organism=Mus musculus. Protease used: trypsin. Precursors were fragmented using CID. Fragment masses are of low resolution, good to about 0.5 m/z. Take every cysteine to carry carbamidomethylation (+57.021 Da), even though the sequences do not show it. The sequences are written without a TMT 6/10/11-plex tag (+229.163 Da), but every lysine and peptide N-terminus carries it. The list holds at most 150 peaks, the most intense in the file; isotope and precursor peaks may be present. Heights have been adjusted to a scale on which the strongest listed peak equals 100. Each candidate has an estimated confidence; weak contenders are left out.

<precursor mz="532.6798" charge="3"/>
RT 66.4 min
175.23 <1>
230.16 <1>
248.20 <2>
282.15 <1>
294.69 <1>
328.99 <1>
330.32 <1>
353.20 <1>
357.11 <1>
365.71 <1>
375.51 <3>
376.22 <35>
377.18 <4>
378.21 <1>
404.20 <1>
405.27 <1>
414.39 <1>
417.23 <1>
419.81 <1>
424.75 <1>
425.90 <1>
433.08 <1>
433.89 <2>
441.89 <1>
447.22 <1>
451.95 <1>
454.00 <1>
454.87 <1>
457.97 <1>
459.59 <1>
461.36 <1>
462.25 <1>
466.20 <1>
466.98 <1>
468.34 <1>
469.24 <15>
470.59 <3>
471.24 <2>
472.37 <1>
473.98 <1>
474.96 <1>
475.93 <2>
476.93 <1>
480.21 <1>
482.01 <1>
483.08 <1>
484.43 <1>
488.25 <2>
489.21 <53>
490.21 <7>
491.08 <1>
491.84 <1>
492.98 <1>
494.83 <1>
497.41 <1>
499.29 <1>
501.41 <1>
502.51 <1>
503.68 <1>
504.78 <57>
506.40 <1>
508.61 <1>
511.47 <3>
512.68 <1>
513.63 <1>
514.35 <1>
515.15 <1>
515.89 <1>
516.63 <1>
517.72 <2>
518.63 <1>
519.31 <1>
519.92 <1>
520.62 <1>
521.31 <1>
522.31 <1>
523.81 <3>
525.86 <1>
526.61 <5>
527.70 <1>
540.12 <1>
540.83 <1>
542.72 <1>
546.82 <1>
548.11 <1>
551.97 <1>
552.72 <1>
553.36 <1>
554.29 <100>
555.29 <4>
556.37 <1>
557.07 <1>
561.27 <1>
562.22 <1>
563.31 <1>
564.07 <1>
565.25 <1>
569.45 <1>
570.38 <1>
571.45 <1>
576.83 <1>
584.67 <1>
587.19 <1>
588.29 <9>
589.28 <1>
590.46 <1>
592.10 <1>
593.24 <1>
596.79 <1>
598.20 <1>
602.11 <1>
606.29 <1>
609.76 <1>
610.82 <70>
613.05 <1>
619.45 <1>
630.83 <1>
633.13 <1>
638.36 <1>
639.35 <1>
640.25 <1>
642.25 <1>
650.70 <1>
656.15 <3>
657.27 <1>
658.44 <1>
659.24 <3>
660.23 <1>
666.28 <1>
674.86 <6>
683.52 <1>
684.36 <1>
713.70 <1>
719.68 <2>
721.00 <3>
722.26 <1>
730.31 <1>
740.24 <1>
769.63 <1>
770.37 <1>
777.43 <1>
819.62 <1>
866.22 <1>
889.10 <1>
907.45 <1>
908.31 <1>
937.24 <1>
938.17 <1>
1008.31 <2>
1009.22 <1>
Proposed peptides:
* QAQVPLAAVIK (very high)
Chemical formula: C68[13C]8H132N16[15N]2O18; Monoisotopic mass: 1595.0176 Da; Matched intensity: 80%; Bonds covered: 5 of 10; Protein: SEC24 homolog C, COPII coat complex component (Sec24c, G3X972); Position in protein: 392-402; Organism: Mus musculus; Neutral mass: 1595.018 Da; Order not fixed by the main ion series: Q1-V4, P5-A7
Interpreted peaks: y1 = 376.22, y2 = 489.21, y3 = 588.29, y4 = 659.24, y7++ = 470.59, b4 = 656.15, b7++ = 469.24, b8++ = 504.78, b9++ = 554.29, b10++ = 610.82, precursor-H2O+++ = 526.61, y2 iso1 = 490.21, y3 iso1 = 589.28, b4 iso1 = 657.27, y4 iso1 = 660.23